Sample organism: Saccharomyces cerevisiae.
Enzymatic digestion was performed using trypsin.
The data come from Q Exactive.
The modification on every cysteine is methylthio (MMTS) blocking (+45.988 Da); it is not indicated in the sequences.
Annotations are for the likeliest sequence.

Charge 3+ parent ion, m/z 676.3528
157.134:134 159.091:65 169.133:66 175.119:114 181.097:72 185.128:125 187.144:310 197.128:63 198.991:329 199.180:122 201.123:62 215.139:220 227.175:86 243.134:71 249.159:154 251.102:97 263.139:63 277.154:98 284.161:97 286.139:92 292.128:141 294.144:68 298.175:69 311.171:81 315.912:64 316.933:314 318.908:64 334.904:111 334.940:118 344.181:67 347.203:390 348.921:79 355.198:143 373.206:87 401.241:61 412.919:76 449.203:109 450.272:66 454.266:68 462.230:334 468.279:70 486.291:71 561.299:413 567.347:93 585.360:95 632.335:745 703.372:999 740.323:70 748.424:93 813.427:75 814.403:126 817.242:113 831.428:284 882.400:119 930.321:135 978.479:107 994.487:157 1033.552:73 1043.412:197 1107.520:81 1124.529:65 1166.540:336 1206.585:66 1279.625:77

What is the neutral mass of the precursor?
Neutral mass: 2026.037 Da; formula: (m/z − 1.00728) × 3.

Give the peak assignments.
ion	m/z
a2	157.134
y1	175.119
b2	185.128
int TL-CO	187.144
int TL-H2O	197.128
int TL	215.139
int YL-CO	249.159
int VY	263.139
int YL	277.154
int LGD	286.139
int YQ	292.128
y3	347.203
b4-H2O	355.198
b4	373.206
int STLV	401.241
int YLGD	449.203
y4	462.230
b5-H2O	468.279
b5	486.291
y5	561.299
b6-H2O	567.347
b6	585.360
y6	632.335
y7	703.372
b7	748.424
y8-H2O	813.427
y8-NH3	814.403
y8	831.428
y9	994.487
b10	1033.552
y11	1166.540
y12	1279.625

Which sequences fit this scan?
LASTLVYLGDYQAAVDTAR
Assignment confidence: near certain

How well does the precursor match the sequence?
Compared with the calculated m/z (676.3530), the error amounts to -0.3 ppm.